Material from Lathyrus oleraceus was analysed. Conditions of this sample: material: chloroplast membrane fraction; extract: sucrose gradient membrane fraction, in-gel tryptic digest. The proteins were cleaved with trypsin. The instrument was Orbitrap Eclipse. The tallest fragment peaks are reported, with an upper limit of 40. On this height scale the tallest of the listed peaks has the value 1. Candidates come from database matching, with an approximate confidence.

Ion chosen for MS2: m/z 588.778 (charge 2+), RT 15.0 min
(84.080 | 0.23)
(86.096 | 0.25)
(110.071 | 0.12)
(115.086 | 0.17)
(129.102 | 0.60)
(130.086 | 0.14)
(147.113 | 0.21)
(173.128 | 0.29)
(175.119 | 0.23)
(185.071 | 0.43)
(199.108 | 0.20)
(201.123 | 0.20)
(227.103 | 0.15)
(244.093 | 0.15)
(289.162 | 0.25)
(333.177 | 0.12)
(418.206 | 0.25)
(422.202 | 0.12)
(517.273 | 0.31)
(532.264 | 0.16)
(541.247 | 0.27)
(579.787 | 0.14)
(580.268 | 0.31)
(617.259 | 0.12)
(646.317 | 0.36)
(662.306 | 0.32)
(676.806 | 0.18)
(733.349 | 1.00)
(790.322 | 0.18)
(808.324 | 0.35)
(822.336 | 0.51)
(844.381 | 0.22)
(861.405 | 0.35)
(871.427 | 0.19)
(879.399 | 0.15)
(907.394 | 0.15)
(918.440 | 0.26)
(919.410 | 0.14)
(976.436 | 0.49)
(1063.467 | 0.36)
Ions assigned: y1 (175.12), y2 (289.16), y3 (418.21), y4 (517.27), y5 (646.32), y6 (733.35), y7 (861.41), y8 (976.44), y9 (1063.47), b2 (201.12), y7-NH3 (844.38), y7-H2O++ (422.20), a2 (173.13), precursor-NH3++ (580.27), internal-DQ (244.09), immonium L/I (86.10)
Interpretation: LSDQSEVENR (99%)
Calculated monoisotopic mass: 1175.5418 Da; Intensity explained: 48%; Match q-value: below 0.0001; Protein: Protein DJ-1 B (KIW84_056706, A0A9D4X3Y5); Residues: 383-392; Order not fixed by the main ion series: none